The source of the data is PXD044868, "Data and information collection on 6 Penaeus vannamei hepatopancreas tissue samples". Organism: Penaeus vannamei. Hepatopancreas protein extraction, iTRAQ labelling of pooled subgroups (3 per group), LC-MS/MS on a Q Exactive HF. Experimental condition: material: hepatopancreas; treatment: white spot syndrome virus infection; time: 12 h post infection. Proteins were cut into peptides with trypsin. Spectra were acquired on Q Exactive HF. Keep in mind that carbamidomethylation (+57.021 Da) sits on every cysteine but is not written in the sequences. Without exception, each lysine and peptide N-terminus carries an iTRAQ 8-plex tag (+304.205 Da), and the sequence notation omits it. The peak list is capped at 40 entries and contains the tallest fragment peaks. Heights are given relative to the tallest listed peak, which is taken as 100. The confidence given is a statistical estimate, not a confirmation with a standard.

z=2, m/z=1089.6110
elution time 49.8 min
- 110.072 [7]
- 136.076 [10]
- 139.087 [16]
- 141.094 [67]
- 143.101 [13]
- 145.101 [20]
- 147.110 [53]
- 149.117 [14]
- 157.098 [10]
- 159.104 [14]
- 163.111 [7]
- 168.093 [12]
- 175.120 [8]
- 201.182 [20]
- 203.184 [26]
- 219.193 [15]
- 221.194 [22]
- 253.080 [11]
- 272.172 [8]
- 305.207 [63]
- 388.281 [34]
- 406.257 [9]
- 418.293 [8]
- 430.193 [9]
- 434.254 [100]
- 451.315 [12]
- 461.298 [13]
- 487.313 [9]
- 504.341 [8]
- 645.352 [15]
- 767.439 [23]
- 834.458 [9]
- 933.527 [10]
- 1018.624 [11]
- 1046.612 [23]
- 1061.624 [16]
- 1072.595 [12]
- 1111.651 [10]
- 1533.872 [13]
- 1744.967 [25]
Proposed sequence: EPNPPIDEVIQTGIVPR
P(correct): 0.90
Next best: none in contention
Molecular formula: C90[13C]7H160N25[15N]O30; Calculated monoisotopic mass: 2177.1999 Da; Precursor error: +3.5 ppm; Backbone bonds with an ion: 5 of 16; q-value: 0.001; From protein: non-specific serine/threonine protein kinase (C7M84_022126, A0A3R7PWA8); Residues: 1121-1137
Explained peaks: 175.120 y1, 272.172 y2, 406.257 a1, 434.254 b1, 645.352 b3, 767.439 y14^2+, 1111.651 y10, 1533.872 y14, 1744.967 y16